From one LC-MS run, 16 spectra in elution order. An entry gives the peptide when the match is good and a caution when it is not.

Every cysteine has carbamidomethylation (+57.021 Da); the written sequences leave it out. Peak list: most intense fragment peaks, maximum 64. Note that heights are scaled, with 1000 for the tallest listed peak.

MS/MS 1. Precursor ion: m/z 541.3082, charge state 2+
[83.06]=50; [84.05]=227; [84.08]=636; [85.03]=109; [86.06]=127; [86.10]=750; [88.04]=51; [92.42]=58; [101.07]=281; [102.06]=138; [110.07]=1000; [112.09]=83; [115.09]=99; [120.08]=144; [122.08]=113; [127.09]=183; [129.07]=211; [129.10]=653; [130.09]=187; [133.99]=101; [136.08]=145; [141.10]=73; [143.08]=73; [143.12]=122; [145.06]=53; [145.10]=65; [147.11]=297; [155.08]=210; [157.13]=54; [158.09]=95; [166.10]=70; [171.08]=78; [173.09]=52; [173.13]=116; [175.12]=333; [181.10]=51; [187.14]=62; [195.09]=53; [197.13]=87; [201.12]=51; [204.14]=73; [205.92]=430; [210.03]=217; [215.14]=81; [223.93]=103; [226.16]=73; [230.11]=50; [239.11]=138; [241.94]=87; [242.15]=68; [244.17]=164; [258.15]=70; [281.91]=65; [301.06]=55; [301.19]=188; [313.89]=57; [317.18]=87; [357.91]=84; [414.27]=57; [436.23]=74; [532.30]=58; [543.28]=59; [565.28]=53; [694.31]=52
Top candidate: HTQTVTIGPK
Est. probability: 0.99
Other candidates: none found
Molecular formula: C47H80N14O15; Protein match: Complement C3 (C3, P12387); Taxon: Cavia porcellus
Peak identities:
147.11	y1+
244.17	y2+
301.19	y3+
414.27	y4+
239.11	b2+
129.10	y1-H2O+
130.09	y1-NH3+
226.16	y2-H2O+
532.30	parent-H2O++
84.05	Imm-Q-NH3
84.08	Imm-K-NH3
86.10	Imm-L/I
101.07	Imm-Q
110.07	Imm-H

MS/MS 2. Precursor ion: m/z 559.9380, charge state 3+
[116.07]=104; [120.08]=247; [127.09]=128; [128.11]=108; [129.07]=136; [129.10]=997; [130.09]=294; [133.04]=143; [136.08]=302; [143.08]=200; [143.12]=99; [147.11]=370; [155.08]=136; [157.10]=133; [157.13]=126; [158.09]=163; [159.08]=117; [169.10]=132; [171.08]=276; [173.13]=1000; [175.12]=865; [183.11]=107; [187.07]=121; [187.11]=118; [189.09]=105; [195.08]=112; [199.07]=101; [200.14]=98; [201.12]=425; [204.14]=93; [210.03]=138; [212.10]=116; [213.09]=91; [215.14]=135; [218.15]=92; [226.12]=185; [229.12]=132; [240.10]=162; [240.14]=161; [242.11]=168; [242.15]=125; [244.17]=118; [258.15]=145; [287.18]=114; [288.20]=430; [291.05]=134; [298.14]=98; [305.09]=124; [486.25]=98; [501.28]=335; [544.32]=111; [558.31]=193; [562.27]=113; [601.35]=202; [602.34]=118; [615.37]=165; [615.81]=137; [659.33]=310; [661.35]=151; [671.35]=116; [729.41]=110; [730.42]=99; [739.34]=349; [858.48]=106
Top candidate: TVCSGVEEQDREIR
Est. probability: 0.90
Other candidates: none found
Molecular formula: C66H112N22O27S; Protein match: Collagen alpha-1(XIV) chain (COL14A1, A0A286XTG1); Taxon: Cavia porcellus
Peak identities:
175.12	y1+
288.20	y2+
287.18	y4++
615.81	y10++
659.33	y11++
739.34	y12++
201.12	b2+
158.09	y1-NH3+
671.35	y5-NH3+
183.11	b2-H2O+
173.13	a2+
305.09	internal CSG
133.04	Imm-C(cam)

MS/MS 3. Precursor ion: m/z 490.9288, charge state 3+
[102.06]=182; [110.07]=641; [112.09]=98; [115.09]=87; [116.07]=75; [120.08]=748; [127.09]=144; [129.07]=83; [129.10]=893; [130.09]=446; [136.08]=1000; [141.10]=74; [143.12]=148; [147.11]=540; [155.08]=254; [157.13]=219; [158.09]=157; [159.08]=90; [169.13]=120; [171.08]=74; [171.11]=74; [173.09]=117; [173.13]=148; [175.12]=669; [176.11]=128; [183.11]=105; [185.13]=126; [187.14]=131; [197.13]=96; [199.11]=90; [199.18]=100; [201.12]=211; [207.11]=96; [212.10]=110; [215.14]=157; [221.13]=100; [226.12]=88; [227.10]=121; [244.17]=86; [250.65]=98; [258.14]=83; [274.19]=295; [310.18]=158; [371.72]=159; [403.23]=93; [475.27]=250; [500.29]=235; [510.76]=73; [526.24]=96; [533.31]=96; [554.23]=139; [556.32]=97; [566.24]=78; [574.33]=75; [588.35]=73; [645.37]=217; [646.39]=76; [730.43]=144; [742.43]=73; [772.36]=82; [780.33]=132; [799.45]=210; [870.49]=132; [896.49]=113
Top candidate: KRQEDDYLLYK
Est. probability: 0.90
Other candidates: none found
Molecular formula: C66H103N17O21; Protein match: Retinoic acid receptor responder 1 (RARRES1, A0A286X812); Taxon: Cavia porcellus
Peak identities:
147.11	y1+
310.18	y2+
772.36	b6+
129.10	y1-H2O+
130.09	y1-NH3+
102.06	Imm-E
112.09	Imm-R-NH3
136.08	Imm-Y

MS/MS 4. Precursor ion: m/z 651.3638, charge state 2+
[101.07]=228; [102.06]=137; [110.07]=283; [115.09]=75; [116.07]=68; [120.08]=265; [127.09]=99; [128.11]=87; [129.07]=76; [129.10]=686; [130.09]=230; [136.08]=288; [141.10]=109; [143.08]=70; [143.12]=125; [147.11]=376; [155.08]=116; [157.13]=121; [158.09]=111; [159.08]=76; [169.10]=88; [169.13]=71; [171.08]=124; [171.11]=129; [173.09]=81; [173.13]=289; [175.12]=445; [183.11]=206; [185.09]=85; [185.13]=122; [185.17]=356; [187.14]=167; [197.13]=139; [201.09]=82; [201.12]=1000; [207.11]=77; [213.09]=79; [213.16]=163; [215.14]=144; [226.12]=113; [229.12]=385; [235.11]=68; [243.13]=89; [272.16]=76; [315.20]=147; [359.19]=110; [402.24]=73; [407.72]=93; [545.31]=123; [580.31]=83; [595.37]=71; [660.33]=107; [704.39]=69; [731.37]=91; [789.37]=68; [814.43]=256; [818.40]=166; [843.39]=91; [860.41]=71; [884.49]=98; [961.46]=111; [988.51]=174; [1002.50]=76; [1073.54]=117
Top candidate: VTIGLSSQNSPAK
Est. probability: 0.99
Other candidates: none found
Molecular formula: C55H96N16O20; Protein match: Inter-alpha-trypsin inhibitor heavy chain 4 (ITIH4, H0UTK9); Taxon: Cavia porcellus
Peak identities:
147.11	y1+
315.20	y3+
402.24	y4+
731.37	y7+
818.40	y8+
988.51	y10+
201.12	b2+
129.10	y1-H2O+
130.09	y1-NH3+
183.11	b2-H2O+
173.13	a2+
101.07	Imm-Q

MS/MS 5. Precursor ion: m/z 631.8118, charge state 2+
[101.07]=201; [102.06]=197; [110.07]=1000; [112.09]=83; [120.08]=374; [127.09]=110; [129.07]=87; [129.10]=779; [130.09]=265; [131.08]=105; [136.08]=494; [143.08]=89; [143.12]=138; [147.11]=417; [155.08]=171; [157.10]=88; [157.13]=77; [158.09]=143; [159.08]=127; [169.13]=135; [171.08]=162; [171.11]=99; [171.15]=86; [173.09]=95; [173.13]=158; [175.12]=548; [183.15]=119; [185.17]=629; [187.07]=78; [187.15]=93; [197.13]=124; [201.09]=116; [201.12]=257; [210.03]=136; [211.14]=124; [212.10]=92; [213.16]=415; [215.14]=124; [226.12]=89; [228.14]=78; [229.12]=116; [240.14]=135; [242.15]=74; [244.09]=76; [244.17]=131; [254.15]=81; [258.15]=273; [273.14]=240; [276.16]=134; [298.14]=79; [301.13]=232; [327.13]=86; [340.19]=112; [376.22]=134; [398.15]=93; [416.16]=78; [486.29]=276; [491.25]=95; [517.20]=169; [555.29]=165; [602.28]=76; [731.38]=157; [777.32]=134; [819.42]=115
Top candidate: HYDTPYPLEK
Est. probability: 0.99
Other candidates: none found
Molecular formula: C59H83N13O18; Protein match: Aminopeptidase (ANPEP, H0UYQ6); Taxon: Cavia porcellus
Peak identities:
147.11	y1+
276.16	y2+
486.29	y4+
301.13	b2+
416.16	b3+
517.20	b4+
777.32	b6+
129.10	y1-H2O+
130.09	y1-NH3+
258.15	y2-H2O+
398.15	b3-H2O+
273.14	a2+
340.19	internal PLE
102.06	Imm-E
110.07	Imm-H
136.08	Imm-Y

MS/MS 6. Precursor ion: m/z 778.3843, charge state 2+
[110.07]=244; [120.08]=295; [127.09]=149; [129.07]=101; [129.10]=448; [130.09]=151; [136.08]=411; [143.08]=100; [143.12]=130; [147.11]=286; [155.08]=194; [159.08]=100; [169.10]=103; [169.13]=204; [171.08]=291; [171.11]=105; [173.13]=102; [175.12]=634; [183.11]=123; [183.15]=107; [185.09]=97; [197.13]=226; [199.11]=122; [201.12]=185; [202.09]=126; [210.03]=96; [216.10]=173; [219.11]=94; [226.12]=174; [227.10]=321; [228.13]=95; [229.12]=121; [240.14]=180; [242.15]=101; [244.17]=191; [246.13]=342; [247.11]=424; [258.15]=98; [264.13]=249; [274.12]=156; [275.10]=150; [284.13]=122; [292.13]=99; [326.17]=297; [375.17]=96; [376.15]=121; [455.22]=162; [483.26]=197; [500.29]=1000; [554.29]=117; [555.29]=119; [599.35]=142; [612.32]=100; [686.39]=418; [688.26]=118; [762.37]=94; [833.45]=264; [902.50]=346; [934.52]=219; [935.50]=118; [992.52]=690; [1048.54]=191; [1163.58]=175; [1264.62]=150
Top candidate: QYTDNTFSVPVER
Est. probability: 0.99
Other candidates: none found
Molecular formula: C68H102N18O24; Protein match: Ceruloplasmin (CP, A0A286XCE4); Taxon: Cavia porcellus
Peak identities:
175.12	y1+
500.29	y4+
599.35	y5+
686.39	y6+
833.45	y7+
1048.54	y9+
1163.58	y10+
1264.62	y11+
292.13	b2+
483.26	y4-NH3+
274.12	b2-H2O+
275.10	b2-NH3+
375.17	b3-H2O+
376.15	b3-NH3+
264.13	a2+
326.17	internal PVE
120.08	Imm-F
136.08	Imm-Y

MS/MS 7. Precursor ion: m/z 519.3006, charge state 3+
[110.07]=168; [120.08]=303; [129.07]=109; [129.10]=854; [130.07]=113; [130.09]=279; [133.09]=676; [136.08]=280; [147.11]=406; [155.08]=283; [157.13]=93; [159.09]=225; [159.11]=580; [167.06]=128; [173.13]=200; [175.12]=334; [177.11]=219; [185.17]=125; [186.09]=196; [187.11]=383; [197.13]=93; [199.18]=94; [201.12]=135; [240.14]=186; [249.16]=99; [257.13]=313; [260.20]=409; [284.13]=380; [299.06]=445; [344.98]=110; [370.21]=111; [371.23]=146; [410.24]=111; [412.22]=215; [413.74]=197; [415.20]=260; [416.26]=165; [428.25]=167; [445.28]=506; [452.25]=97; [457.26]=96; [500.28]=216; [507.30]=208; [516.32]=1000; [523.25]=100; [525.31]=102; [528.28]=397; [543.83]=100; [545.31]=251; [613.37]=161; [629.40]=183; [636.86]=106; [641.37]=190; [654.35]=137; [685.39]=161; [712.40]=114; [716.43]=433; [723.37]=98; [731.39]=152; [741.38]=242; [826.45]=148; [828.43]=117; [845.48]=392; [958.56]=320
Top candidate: LLNRAETEAALVQK
Est. probability: 0.60
Other candidates: none found
Peak identities:
147.11	y1+
629.40	y6+
249.16	b4++
641.37	b12++
129.10	y1-H2O+
130.09	y1-NH3+
199.18	a2+

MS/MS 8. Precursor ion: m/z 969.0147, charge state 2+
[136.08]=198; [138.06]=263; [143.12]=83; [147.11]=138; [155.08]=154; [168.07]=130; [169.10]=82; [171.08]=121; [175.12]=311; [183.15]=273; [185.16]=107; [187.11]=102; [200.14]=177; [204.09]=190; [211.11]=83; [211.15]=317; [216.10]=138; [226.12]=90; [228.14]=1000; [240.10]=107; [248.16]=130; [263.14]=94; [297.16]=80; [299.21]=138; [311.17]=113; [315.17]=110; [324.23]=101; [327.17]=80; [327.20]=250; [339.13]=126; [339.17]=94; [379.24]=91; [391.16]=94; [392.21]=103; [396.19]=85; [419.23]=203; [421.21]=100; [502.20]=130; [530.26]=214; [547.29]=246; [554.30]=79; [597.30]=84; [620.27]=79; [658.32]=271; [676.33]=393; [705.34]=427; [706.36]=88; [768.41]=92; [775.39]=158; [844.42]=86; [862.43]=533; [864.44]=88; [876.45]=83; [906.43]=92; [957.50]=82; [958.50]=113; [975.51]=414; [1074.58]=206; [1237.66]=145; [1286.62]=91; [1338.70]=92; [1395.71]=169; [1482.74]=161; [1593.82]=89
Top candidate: GGIVQSGTYVLSVEQGNTK
Est. probability: 0.99
Other candidates: none found
Molecular formula: C83H137N23O30; Protein match: Alpha-macroglobulin (Q60486); Taxon: Cavia porcellus
Peak identities:
147.11	y1+
248.16	y2+
419.23	y4+
547.29	y5+
676.33	y6+
775.39	y7+
862.43	y8+
975.51	y9+
1074.58	y10+
1237.66	y11+
1338.70	y12+
1395.71	y13+
1482.74	y14+
228.14	b3+
327.20	b4+
530.26	y5-NH3+
658.32	y6-H2O+
844.42	y8-H2O+
957.50	y9-H2O+
958.50	y9-NH3+
200.14	a3+
299.21	a4+
169.10	internal SV-H2O
187.11	internal SV
216.10	internal QS
263.14	internal YV
297.16	internal VQS-H2O
315.17	internal VQS
421.21	internal GTYV
136.08	Imm-Y

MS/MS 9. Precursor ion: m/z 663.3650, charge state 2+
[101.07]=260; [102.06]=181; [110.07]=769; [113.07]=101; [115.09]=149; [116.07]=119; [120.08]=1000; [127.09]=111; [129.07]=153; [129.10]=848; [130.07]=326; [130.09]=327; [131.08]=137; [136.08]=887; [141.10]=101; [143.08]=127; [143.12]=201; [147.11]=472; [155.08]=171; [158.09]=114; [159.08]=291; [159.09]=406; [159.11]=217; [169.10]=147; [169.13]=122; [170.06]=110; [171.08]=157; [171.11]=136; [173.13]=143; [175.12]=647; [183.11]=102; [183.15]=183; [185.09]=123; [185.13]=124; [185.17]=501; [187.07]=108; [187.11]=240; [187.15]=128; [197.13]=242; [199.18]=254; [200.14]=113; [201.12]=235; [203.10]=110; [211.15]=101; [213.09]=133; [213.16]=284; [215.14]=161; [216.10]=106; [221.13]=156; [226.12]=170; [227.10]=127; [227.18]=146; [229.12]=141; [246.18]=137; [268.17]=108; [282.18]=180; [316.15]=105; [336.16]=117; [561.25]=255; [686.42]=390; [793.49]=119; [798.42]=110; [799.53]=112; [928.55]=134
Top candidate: ASSTWLTAYVVK
Est. probability: 0.90
Other candidates: none found
Molecular formula: C62H96N14O18; Protein match: Complement C3 (C3, P12387); Taxon: Cavia porcellus
Peak identities:
147.11	y1+
246.18	y2+
793.49	y7+
159.08	b2+
129.10	y1-H2O+
130.09	y1-NH3+
131.08	a2+
136.08	Imm-Y
159.09	Imm-W

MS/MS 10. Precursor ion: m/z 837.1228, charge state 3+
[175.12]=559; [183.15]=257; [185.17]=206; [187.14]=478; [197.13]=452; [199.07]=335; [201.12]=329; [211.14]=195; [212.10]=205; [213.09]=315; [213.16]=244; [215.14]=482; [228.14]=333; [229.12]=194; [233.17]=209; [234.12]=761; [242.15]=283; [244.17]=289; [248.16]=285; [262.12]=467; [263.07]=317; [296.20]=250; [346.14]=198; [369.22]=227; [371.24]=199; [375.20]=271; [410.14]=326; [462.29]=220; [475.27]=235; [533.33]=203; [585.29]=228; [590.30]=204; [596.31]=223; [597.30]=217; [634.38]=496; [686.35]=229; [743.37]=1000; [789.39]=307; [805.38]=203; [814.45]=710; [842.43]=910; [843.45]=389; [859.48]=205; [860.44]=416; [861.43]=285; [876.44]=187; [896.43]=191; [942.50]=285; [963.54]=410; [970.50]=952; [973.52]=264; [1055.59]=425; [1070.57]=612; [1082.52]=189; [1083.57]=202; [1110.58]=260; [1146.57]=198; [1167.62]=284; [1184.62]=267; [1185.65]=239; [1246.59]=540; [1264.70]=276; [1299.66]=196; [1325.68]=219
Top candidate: IREEGTGVQLTGTGFSEITATITK
Est. probability: 0.99
Other candidates: none found
Molecular formula: C108H181N29O39
Peak identities:
248.16	y2+
462.29	y4+
533.33	y5+
634.38	y6+
963.54	y9+
1167.62	y11+
1325.68	y13+
585.29	b5+
686.35	b6+
743.37	b7+
842.43	b8+
970.50	b9+
1083.57	b10+
1184.62	b11+
859.48	y8-NH3+
371.24	a3+
814.45	a8+
942.50	a9+
1055.59	a10+

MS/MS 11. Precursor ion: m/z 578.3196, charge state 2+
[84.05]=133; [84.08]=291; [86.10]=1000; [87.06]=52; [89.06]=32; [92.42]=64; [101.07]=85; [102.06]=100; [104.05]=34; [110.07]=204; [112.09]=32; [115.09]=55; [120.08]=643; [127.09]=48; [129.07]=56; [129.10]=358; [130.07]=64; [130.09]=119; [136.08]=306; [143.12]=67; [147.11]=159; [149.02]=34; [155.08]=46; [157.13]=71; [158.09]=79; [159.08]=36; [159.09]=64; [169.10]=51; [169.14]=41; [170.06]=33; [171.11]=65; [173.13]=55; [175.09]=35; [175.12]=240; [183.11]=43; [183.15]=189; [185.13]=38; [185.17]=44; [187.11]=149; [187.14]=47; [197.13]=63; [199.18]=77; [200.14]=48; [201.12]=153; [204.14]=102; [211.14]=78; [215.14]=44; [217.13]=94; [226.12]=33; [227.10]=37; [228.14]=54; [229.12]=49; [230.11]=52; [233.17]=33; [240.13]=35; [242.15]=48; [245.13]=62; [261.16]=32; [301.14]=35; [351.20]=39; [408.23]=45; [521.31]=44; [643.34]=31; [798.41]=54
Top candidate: FPLYNLGFGK
Est. probability: 0.99
Other candidates: none found
Molecular formula: C58H82N12O13; Protein match: Inter-alpha-trypsin inhibitor heavy chain H3 (ITIH3, A0A286XAX7); Taxon: Cavia porcellus
Peak identities:
147.11	y1+
204.14	y2+
351.20	y3+
408.23	y4+
521.31	y5+
261.16	y5++
798.41	y7+
245.13	b2+
129.10	y1-H2O+
130.09	y1-NH3+
187.11	y2-NH3+
217.13	a2+
143.12	internal LG-CO
171.11	internal LG
183.15	internal PL-CO
200.14	internal NL-CO
211.14	internal PL
228.14	internal NL
84.08	Imm-K-NH3
86.10	Imm-L/I
87.06	Imm-N
120.08	Imm-F
136.08	Imm-Y

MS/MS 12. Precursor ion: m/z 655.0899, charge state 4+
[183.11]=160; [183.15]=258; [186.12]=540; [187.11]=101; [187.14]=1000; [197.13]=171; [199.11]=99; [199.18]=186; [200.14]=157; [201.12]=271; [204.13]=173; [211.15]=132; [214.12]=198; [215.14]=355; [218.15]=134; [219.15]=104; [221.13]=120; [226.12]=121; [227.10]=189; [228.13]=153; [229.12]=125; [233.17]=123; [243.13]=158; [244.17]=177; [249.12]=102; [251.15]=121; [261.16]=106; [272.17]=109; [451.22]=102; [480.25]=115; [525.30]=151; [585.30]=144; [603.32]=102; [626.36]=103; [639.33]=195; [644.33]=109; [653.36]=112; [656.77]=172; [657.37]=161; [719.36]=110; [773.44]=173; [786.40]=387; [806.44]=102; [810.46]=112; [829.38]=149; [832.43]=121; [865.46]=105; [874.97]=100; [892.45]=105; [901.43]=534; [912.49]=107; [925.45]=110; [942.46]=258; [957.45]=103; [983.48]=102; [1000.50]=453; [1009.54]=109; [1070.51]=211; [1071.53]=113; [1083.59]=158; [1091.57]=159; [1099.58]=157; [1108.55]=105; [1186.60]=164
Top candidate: TILEDLRAEDQFSVVDFNHNVR
Est. probability: 0.90
Other candidates: none found
Molecular formula: C114H177N33O38; Protein match: Inter-alpha-trypsin inhibitor heavy chain 2 (ITIH2, H0VH18); Taxon: Cavia porcellus
Peak identities:
639.33	y5+
786.40	y6+
901.43	y7+
451.22	y7++
1000.50	y8+
1186.60	y10+
215.14	b2+
983.48	y8-NH3+
197.13	b2-H2O+
187.14	a2+

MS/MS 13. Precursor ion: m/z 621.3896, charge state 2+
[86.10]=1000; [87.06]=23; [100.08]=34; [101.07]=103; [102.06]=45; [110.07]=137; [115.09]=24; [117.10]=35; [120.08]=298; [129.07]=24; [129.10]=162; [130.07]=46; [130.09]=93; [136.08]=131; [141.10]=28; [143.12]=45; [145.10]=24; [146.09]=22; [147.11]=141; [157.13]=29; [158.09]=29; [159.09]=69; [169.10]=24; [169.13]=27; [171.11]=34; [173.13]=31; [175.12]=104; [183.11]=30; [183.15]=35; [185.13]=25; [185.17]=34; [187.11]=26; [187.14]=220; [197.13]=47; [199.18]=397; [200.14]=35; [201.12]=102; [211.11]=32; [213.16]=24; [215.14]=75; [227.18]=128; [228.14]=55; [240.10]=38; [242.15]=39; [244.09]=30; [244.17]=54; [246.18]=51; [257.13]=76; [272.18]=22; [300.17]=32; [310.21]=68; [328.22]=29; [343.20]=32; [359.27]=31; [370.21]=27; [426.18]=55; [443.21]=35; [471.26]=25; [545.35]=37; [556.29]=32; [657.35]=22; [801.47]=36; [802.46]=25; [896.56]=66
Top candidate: LITIQQWLVK
Est. probability: 0.99
Other candidates: none found
Molecular formula: C60H100N14O14; Protein match: ATP synthase subunit a (ATPase 6, Q9TEG6); Taxon: Cavia porcellus
Peak identities:
147.11	y1+
246.18	y2+
359.27	y3+
545.35	y4+
801.47	y6+
227.18	b2+
328.22	b3+
129.10	y1-H2O+
130.09	y1-NH3+
310.21	b3-H2O+
199.18	a2+
185.17	internal LV-CO
187.14	internal IT-CO
197.13	internal IT-H2O
213.16	internal LV
215.14	internal IT
242.15	internal IQ
257.13	internal QQ
272.18	internal WL-CO
300.17	internal WL
343.20	internal TIQ
370.21	internal IQQ
443.21	internal QQW
471.26	internal TIQQ
556.29	internal IQQW
86.10	Imm-L/I
101.07	Imm-Q
159.09	Imm-W

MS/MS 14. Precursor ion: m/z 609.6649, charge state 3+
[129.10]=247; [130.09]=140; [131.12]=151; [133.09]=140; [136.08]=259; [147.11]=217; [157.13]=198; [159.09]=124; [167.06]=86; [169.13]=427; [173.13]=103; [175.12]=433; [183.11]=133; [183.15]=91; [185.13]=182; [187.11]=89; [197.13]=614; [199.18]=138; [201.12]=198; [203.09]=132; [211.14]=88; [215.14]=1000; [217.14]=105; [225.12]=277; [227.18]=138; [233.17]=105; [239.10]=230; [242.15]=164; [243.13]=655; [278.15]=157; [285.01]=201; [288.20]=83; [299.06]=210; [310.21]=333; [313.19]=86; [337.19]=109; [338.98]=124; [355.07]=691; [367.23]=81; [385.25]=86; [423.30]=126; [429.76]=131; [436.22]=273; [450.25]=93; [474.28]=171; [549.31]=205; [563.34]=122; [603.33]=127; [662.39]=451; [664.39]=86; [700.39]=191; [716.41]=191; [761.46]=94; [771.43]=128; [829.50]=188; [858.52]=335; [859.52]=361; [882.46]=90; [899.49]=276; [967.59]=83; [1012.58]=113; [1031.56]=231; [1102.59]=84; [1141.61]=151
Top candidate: LQAMLEEIQAHLFQR
Est. probability: 0.99
Other candidates: none found
Molecular formula: C81H131N23O23S; Protein match: Bifunctional glutamate/proline--tRNA ligase (EPRS1, A0A286XVI6); Taxon: Cavia porcellus
Peak identities:
175.12	y1+
450.25	y3+
563.34	y4+
700.39	y5+
771.43	y6+
899.49	y7+
1012.58	y8+
1141.61	y9+
242.15	b2+
313.19	b3+
882.46	y7-NH3+
225.12	b2-NH3+
Probable second peptide in the scan: LASDLLEWIR [z=2] - b2+ 185.13, y2+ 288.20, y4+ 603.33, y5+ 716.41, y6+ 829.50, y8+ 1031.56, y9+ 1102.59

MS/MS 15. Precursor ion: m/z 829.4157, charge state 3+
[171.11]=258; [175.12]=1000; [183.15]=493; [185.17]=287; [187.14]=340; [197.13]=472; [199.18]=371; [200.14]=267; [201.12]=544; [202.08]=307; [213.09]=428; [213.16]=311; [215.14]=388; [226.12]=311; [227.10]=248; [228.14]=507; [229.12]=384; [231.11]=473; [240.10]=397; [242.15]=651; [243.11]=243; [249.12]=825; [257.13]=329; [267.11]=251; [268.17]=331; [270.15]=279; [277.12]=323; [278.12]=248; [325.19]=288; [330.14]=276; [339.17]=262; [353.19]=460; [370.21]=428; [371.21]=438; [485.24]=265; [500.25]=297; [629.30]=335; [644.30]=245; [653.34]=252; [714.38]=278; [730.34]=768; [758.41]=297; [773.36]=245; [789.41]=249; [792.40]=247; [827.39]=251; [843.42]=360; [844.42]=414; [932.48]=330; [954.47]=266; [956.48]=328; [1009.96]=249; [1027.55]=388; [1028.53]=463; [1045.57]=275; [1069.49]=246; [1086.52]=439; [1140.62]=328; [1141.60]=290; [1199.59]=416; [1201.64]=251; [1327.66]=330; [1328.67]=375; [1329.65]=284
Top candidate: EFASNLQQLQGALNELTEEHSK
Est. probability: 0.90
Other candidates: none found
Molecular formula: C106H168N30O39; Protein match: Nuclear mitotic apparatus protein 1 (NUMA1, H0VDA8); Taxon: Cavia porcellus
Peak identities:
371.21	y3+
500.25	y4+
629.30	y5+
730.34	y6+
843.42	y7+
1086.52	y9+
1199.59	y10+
1327.66	y12+
277.12	b2+
954.47	y8-H2O+
1069.49	y9-NH3+
330.14	b3-H2O+
644.30	b6-H2O+
773.36	b7-NH3+
249.12	a2+
242.15	internal GAL
257.13	internal QGA
370.21	internal LQQ
1328.67	y12+ M+1

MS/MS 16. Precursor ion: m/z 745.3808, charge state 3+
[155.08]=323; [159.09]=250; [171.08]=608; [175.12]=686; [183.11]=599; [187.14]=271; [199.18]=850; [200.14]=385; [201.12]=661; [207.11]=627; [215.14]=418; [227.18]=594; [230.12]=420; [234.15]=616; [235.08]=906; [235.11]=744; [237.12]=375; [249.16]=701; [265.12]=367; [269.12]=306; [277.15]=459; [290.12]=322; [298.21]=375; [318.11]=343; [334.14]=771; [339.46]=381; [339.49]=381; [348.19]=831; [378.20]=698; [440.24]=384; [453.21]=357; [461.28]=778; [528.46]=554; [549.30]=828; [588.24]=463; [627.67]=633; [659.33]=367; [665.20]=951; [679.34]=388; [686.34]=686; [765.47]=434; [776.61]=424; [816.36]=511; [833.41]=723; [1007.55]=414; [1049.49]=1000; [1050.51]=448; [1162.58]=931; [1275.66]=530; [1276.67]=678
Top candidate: M[+15.9949]STYLLAYIISEFHSVESK
Est. probability: 0.90
Other candidates: none found
Molecular formula: C102H156N22O32S; Protein match: Aminopeptidase (ANPEP, H0UYQ6); Taxon: Cavia porcellus
Peak identities:
234.15	y2+
549.30	y5+
686.34	y6+
833.41	y7+
1049.49	y9+
1162.58	y10+
1275.66	y11+
235.08	b2+
171.08	b2-CH4SO+
318.11	b3-H2O+
298.21	internal LLA
348.19	internal LAY
378.20	internal TYL
453.21	internal HSVE
461.28	internal YLLA
1276.67	y11+ M+1

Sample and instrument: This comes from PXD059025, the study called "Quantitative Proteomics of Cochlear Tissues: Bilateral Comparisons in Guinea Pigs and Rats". Species listed for the study: Rattus norvegicus and Cavia porcellus. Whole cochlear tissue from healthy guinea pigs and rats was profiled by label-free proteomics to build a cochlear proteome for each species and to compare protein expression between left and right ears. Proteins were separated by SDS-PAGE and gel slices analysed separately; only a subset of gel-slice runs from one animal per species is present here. Conditions of this sample: run type: fraction series; material: cochlea (whole tissue); health: healthy; extract: SDS-PAGE in-gel trypsin digest; fraction: gel slice 2. Digestion protease: trypsin. Note that the data were acquired on Q Exactive with HCD fragmentation.